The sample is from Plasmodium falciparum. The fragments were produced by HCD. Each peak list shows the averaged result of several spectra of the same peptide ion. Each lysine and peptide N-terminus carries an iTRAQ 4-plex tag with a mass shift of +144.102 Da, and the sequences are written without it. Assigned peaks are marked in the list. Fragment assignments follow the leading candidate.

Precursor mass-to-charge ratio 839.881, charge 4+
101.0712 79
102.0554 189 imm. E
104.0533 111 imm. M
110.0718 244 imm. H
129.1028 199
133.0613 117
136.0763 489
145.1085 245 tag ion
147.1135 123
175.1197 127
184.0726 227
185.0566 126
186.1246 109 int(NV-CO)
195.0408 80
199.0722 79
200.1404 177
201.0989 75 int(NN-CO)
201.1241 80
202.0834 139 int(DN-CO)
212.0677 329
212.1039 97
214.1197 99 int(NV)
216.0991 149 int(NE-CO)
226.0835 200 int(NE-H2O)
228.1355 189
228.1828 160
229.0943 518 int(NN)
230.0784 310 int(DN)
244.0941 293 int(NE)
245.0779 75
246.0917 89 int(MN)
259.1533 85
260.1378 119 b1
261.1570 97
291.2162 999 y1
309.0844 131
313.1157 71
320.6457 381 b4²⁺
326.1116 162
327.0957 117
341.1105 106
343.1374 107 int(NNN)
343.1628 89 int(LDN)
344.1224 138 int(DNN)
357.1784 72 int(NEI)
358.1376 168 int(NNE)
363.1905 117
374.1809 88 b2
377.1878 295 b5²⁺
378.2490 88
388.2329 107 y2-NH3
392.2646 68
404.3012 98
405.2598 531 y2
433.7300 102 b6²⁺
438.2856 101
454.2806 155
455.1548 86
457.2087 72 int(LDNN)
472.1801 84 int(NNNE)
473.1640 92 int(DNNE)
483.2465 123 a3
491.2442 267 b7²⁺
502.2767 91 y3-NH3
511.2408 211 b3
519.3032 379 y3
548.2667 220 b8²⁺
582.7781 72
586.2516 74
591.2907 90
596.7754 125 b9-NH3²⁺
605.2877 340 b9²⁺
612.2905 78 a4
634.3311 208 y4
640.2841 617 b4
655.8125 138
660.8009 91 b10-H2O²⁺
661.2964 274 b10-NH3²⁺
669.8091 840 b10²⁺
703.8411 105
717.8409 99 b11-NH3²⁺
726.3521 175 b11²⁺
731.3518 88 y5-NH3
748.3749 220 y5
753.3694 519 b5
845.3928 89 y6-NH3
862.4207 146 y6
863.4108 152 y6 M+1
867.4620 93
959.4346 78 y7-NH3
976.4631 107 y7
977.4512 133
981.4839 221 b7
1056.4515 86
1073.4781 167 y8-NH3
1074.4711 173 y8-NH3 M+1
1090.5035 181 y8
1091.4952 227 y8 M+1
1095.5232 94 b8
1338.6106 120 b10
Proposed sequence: DNHEILDNNEIMNNNENVNNNNDNNK
Match confidence: secure
Not ruled out: none found
Mods: only the fixed ones; Molecular formula: C127[13C]6H210N44[15N]2O54S; Calculated monoisotopic mass: 3355.4963 Da; Matched intensity: 72%; Stretches of unproven order: M12-V18